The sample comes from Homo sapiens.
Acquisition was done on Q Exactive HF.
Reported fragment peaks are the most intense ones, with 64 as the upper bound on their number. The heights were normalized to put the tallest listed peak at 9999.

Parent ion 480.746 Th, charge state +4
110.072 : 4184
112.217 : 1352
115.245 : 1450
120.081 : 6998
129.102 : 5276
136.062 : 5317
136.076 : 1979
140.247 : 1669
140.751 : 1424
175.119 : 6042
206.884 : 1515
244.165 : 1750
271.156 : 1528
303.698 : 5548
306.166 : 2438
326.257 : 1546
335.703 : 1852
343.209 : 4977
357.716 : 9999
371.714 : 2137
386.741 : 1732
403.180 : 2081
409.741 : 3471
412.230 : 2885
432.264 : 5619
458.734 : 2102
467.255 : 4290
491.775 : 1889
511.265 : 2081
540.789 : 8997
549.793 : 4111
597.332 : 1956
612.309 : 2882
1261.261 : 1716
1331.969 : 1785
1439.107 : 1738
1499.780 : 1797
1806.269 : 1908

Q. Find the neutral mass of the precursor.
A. 1918.955 Da, which is the difference m/z − 1.00728 multiplied by 4.

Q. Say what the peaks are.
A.
- 110.07: imm. H
- 120.08: imm. F
- 175.12: y1+
- 343.21: y3+
- 371.71: b6++
- 409.74: y7-H3PO4++
- 412.23: y4-H3PO4+
- 458.73: y7++
- 467.26: y8-H3PO4++
- 511.27: b4-NH3+
- 540.79: y9-H3PO4++
- 597.33: y10-H3PO4++
- 612.31: b5-NH3+

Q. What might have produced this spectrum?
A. KRENTLFDIHRS(+79.97)PAR (99%)